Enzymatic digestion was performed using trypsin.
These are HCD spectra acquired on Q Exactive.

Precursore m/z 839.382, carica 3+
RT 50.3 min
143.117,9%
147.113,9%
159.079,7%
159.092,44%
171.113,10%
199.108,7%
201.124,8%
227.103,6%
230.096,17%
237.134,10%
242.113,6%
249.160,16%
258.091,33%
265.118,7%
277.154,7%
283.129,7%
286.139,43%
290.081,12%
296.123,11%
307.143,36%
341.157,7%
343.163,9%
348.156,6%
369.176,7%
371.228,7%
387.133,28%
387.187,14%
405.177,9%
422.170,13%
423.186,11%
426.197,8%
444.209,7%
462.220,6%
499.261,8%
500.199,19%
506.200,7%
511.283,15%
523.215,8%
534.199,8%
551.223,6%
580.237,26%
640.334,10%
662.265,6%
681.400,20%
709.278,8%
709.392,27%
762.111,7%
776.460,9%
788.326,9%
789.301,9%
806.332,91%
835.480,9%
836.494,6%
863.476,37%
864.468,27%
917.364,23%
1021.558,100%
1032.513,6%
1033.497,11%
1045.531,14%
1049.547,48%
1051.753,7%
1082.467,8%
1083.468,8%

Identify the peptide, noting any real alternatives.
SSAPRPLPGWPC[Carbamidomethyl]EFQPEGTDC[Carbamidomethyl]K 99%

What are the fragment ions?
y1 147.113, immonium W 159.092, internal PE-CO 199.108, internal PE 227.103, internal PC[Carbamidomethyl]-CO 230.096, internal PC[Carbamidomethyl] 258.091, internal C[Carbamidomethyl]E 290.081, y2 307.143, internal PGW 341.157, b4 343.163, internal PC[Carbamidomethyl]E 387.133, internal EFQ 405.177, y3 422.170, b5 499.261, internal PEGTD 500.199, y4 523.215, internal PC[Carbamidomethyl]EF 534.199, y5 580.237, a7 681.400, y6 709.278, b7 709.392, y7-H2O 788.326, y7-NH3 789.301, y7 806.332, a9 835.480, b9 863.476, y8-NH3 917.364, a10 1021.558, b10-NH3 1032.513, b10 1049.547